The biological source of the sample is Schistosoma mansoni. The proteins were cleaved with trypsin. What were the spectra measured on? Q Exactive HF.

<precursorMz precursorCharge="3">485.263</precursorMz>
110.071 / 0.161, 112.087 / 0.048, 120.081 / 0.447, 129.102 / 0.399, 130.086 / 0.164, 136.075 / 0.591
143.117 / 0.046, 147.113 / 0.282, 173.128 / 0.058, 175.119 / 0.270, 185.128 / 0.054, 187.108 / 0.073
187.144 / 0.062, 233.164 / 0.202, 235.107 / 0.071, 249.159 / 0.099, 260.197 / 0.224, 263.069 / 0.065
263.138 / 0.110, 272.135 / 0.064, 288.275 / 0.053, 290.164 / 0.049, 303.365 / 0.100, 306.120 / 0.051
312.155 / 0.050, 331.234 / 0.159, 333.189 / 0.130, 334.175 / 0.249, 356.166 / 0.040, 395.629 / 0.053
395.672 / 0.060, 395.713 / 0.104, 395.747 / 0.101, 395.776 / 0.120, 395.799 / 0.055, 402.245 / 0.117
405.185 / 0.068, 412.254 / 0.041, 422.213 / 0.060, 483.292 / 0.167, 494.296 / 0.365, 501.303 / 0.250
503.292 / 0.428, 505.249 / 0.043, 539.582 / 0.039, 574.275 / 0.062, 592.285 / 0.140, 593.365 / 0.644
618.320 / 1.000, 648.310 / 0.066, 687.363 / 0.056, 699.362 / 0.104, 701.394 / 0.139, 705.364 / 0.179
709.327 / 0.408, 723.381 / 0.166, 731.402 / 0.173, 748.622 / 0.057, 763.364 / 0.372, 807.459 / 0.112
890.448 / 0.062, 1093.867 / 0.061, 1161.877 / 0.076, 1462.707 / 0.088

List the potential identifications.
QGHVSTLIDTLNR
Chance of being right: 0.99

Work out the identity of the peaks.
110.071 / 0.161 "immonium H", 112.087 / 0.048 "immonium R-17", 120.081 / 0.447 "?", 129.102 / 0.399 "?", 130.086 / 0.164 "?", 136.075 / 0.591 "?"
143.117 / 0.046 "?", 147.113 / 0.282 "?", 173.128 / 0.058 "?", 175.119 / 0.270 "y1", 185.128 / 0.054 "?", 187.108 / 0.073 "?"
187.144 / 0.062 "?", 233.164 / 0.202 "?", 235.107 / 0.071 "?", 249.159 / 0.099 "?", 260.197 / 0.224 "?", 263.069 / 0.065 "?"
263.138 / 0.110 "?", 272.135 / 0.064 "y2-17", 288.275 / 0.053 "?", 290.164 / 0.049 "?", 303.365 / 0.100 "?", 306.120 / 0.051 "b3-17"
312.155 / 0.050 "?", 331.234 / 0.159 "?", 333.189 / 0.130 "?", 334.175 / 0.249 "?", 356.166 / 0.040 "?", 395.629 / 0.053 "?"
395.672 / 0.060 "?", 395.713 / 0.104 "?", 395.747 / 0.101 "?", 395.776 / 0.120 "?", 395.799 / 0.055 "?", 402.245 / 0.117 "y3"
405.185 / 0.068 "b4-17", 412.254 / 0.041 "?", 422.213 / 0.060 "b4", 483.292 / 0.167 "?", 494.296 / 0.365 "?", 501.303 / 0.250 "?"
503.292 / 0.428 "y4", 505.249 / 0.043 "?", 539.582 / 0.039 "?", 574.275 / 0.062 "?", 592.285 / 0.140 "b6-18", 593.365 / 0.644 "?"
618.320 / 1.000 "y5", 648.310 / 0.066 "?", 687.363 / 0.056 "?", 699.362 / 0.104 "?", 701.394 / 0.139 "?", 705.364 / 0.179 "b7-18"
709.327 / 0.408 "?", 723.381 / 0.166 "b7", 731.402 / 0.173 "y6", 748.622 / 0.057 "?", 763.364 / 0.372 "?", 807.459 / 0.112 "?"
890.448 / 0.062 "?", 1093.867 / 0.061 "?", 1161.877 / 0.076 "?", 1462.707 / 0.088 "?"
Probable second peptide in the scan: KTVTAM[Oxidation]DVVYALK (3+), giving y1 147.11, y2 260.20, y3 331.23, y4 494.30, b5 501.30, y5 593.37, b7 763.36, y7 807.46